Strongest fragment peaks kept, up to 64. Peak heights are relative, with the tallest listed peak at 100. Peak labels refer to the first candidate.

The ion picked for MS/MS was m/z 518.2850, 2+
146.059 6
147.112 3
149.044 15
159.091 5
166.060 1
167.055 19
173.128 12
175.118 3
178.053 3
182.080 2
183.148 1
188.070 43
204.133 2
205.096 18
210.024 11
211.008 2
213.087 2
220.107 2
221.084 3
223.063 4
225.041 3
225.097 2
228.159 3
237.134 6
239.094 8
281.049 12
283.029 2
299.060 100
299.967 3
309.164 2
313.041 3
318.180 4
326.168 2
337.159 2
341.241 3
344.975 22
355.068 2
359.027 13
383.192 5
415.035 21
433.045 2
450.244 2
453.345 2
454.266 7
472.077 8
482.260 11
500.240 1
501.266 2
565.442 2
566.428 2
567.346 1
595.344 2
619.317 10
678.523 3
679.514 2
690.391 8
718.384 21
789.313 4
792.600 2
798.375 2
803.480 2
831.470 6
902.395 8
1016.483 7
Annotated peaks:
ion	m/z
y1	205.096
y2	318.180
b2	237.134
b6	619.317
b7	718.384
b8	831.470
a7	690.391
a8	803.480
immonium W	159.091
Rank 1: VHPDLGVIW (0.65)
Neutral mass: 1034.555 Da

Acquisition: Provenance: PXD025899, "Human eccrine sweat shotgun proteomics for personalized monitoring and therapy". organism=Homo sapiens. Sample details: material: eccrine sweat; clinical group: healthy. Enzyme used for proteolysis: trypsin. Run on Q Exactive Plus. Charge deconvolution was applied to those fragments whose charge was readable.